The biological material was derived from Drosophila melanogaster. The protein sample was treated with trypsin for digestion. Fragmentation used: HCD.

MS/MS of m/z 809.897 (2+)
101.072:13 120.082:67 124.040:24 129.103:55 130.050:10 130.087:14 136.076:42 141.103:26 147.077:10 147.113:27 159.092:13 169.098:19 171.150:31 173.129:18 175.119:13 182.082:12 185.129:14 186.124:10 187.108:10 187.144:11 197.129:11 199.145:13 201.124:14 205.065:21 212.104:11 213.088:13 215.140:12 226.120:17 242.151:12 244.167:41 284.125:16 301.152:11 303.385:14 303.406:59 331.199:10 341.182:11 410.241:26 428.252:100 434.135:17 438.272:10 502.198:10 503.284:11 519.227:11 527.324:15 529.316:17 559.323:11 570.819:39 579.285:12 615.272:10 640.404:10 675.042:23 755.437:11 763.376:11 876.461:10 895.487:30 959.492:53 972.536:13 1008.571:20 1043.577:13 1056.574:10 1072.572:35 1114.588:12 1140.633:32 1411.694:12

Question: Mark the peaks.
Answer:
y1-H2O	129.10
y1-NH3	130.09
y1	147.11
b2	205.07
y2	244.17
y3	331.20
y4-H2O	410.24
y4	428.25
b4	434.14
y5	527.32
y6	640.40
y7	755.44
y9-CH4SO	895.49
y9	959.49
y10-CH4SO	1008.57
y10	1072.57

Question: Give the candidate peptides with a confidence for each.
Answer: GM[Oxidation]NDLLGM[Oxidation]DLVPSPK
Confidence: almost certain, 99%

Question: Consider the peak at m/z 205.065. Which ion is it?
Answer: The signal at m/z 205.065 is annotated b2: the first 2 residues (GM), charge 1+.

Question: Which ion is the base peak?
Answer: At m/z 428.252: y4, corresponding to the last 4 residues (PSPK), charge 1+.

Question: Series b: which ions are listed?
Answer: b2 and b4.

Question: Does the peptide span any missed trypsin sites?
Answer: Zero missed sites.